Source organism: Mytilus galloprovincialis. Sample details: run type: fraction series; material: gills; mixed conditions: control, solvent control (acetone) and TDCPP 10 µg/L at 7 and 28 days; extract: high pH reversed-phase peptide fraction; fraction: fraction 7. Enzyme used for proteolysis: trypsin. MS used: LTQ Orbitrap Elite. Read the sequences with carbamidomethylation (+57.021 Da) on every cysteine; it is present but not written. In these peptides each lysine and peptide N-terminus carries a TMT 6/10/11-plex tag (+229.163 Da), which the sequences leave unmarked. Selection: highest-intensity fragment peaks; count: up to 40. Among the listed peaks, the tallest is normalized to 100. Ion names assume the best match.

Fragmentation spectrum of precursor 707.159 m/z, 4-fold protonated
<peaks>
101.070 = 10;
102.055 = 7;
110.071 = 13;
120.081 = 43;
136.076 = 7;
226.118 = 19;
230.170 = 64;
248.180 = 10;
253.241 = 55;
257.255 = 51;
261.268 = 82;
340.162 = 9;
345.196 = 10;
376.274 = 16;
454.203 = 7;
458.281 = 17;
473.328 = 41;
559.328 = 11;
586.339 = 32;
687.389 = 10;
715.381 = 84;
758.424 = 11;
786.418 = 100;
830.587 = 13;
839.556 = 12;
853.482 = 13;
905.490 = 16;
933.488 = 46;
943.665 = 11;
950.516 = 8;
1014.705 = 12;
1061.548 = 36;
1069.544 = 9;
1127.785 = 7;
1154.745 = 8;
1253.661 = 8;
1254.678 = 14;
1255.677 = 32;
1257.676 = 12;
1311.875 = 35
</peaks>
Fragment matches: 101.070 imm Q, 102.055 imm E, 120.081 imm F, 226.118 QP internal, 230.170 tag ion, 340.162 PQN internal, 345.196 b1, 376.274 y1, 454.203 PQNN internal, 458.281 b2, 473.328 y2, 586.339 b3, 687.389 a4, 715.381 b4, 758.424 a5, 786.418 b5, 830.587 y3, 839.556 PSLALK internal, 905.490 a6, 933.488 b6, 943.665 y4, 1014.705 y5, 1061.548 b7, 1127.785 y6, 1311.875 y8
Hits:
1. DLQEAFQPQNNPSLALKPK (confidence 0.99)
PTMs: only the fixed ones | Bond coverage: 14 of 18 | Neutral mass: 2824.607 Da